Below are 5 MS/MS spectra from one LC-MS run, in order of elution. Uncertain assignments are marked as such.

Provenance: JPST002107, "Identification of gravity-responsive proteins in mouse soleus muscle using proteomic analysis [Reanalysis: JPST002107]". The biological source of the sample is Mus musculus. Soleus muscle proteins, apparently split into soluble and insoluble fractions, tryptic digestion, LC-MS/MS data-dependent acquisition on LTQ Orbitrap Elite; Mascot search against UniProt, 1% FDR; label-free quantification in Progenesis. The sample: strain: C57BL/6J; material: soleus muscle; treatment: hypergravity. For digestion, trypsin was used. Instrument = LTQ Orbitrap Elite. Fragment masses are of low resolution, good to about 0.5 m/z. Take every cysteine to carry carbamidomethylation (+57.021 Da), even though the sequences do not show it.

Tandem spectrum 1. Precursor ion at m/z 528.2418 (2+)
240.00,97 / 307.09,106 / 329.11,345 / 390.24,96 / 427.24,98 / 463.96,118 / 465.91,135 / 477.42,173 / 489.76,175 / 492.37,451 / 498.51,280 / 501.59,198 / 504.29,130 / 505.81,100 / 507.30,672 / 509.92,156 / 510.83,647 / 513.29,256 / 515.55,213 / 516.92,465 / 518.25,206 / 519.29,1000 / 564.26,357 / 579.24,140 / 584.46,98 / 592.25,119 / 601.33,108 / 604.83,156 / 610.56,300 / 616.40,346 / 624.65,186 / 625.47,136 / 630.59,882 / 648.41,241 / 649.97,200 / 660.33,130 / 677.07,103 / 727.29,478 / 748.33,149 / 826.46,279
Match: none found
Neutral mass: 1054.469 Da

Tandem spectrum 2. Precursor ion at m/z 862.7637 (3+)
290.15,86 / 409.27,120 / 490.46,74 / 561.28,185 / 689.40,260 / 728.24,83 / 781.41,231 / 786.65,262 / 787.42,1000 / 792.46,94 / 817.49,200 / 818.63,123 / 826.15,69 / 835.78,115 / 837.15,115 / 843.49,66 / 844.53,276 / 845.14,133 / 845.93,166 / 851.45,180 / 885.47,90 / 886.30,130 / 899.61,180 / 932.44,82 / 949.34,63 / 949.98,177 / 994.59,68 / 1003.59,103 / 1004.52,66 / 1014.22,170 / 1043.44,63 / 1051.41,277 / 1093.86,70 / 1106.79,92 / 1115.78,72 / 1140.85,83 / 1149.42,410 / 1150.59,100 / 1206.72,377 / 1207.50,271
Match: SSSNWVGKGFAAVYEAICGGEIRK
Posterior probability: 0.70
Neutral mass: 2585.269 Da
Labelled peaks:
- b11++, 561.28
- b14++, 728.24
- b15++, 792.46
- b9-H2O, 885.47
- y8, 932.44
- y9, 1003.59
- y9 13C, 1004.52
- y22++, 1206.72

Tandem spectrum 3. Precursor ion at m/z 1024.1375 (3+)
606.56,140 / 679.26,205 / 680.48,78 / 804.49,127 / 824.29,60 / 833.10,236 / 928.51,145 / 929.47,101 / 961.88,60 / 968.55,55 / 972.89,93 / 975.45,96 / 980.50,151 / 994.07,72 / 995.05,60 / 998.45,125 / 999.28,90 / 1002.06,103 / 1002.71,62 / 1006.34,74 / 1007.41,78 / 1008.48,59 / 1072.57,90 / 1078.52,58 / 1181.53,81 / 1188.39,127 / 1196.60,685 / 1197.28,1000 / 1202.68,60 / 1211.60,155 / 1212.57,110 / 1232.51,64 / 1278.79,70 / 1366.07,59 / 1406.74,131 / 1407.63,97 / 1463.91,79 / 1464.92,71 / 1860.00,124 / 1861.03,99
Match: no reliable match
Neutral mass: 3069.391 Da

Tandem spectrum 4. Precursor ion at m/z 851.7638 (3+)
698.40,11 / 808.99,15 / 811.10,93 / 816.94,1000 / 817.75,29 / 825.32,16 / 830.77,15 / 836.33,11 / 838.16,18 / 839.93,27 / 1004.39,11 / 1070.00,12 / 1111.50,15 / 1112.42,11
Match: no reliable match
Neutral mass: 2552.270 Da

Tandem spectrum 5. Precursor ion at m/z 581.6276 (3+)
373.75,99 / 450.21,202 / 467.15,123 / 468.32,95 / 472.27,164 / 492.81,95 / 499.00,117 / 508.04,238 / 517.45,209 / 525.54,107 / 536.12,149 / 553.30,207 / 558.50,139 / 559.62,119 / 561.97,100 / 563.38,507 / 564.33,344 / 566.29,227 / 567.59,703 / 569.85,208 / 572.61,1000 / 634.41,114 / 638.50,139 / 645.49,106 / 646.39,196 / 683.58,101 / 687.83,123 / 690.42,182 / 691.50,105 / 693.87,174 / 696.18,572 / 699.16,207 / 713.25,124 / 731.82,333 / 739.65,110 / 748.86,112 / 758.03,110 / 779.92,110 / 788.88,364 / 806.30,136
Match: TSDQDAKVVAEPQAQR
Posterior probability: 0.25
Next best: FPQVSYSSSLPSLSDK selected as M+1 (0.10)
Different peptides fit this precursor.
Neutral mass: 1741.861 Da
Labelled peaks (best match):
- b7++, 373.75
- y10++, 563.38
- b11++, 572.61